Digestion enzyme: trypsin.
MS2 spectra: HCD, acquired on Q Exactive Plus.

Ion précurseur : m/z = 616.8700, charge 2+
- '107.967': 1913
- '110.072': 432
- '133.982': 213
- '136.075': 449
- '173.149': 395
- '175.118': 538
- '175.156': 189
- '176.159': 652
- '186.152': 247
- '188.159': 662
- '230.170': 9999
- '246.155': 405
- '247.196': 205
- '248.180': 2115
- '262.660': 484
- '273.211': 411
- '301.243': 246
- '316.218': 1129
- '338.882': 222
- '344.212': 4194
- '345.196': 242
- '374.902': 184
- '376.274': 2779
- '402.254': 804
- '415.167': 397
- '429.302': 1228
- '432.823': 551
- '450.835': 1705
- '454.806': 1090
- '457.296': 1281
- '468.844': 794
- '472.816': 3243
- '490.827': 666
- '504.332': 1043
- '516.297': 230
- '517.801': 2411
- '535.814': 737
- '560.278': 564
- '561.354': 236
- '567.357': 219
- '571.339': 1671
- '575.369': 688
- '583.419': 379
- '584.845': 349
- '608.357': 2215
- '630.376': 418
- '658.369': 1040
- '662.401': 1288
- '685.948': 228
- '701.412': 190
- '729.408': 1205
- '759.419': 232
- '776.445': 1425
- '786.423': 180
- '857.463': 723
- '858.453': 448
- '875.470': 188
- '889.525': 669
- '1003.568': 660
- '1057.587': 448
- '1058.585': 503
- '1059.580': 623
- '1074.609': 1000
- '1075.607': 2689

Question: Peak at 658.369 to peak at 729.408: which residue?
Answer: The interval measures 71.039 and matches alanine (A), residue mass 71.037.

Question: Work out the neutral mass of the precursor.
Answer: Result 1231.725 Da; calc: (m/z − 1.00728) × 2.

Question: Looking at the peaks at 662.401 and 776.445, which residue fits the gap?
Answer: The separation is 114.044, consistent with asparagine (N) at residue mass 114.043.

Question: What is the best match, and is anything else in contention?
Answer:
#1 [TMT6plex]-NLNSAQK[TMT6plex] (99%)

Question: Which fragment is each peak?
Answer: 230.170 (whole tag), 344.212 (b1), 376.274 (y1), 608.357 (prec-NH3++), 571.339 (b3), 776.445 (y5), 662.401 (y4), 457.296 (b2), 429.302 (a2), 729.408 (b5), 316.218 (a1), 504.332 (y2), 658.369 (b4), 857.463 (b6), 575.369 (y3), 889.525 (y6), 630.376 (a4), 759.419 (y5-NH3), 701.412 (a5)